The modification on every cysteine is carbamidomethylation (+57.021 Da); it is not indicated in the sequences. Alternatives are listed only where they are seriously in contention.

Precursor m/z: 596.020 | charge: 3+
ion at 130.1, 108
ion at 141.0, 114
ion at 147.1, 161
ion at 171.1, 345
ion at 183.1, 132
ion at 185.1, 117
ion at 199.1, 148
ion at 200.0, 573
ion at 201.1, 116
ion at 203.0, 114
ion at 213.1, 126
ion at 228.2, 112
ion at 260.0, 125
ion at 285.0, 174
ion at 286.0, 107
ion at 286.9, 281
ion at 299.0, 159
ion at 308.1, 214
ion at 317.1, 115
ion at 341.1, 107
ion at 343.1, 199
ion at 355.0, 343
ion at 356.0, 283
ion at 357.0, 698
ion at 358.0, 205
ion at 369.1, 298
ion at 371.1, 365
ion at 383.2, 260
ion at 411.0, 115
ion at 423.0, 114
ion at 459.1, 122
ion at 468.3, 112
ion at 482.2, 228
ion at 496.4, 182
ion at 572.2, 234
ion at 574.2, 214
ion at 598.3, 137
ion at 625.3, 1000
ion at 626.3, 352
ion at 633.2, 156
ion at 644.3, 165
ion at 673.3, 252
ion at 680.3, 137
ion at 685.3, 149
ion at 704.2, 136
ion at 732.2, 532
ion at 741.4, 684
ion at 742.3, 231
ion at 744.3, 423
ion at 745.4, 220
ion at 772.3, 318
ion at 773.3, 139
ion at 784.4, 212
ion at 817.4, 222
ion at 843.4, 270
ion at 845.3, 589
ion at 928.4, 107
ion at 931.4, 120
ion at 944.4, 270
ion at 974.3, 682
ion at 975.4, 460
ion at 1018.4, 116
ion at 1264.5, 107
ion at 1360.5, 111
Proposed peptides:
1. RIIIEFSDAPTVAILK - very strong, 99%
Mods: none | Molecular formula: C83H140N20O23 | Calculated mass: 1785.0400 Da | Intensity explained: 35% | Bonds covered: 9 of 15 | Neutral mass: 1785.038 Da | Residues whose order the peaks leave open: R1-I3, S7-D8, T11-I14
Fragment assignments: y1 (147.1) | y2 (260.0) | y7++ (371.1) | b3 (383.2) | a4 (468.3) | b4 (496.4) | b10++ or y11-H2O++ (572.2) | b5 (625.3) | b5 isotope (626.3) | y6 (644.3) | y7 (741.4) | y7 isotope (742.3) | b6 (772.3) | b6 isotope (773.3) | b8 (974.3) | b8 isotope (975.4)

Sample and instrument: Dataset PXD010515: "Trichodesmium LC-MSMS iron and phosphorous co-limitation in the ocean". Species sampled: Trichodesmium erythraeum IMS101. Sample details: strain: IMS101. The sample was digested using trypsin. The instrument in this experiment was Orbitrap Fusion. Fragment m/z values are accurate only to about 0.5.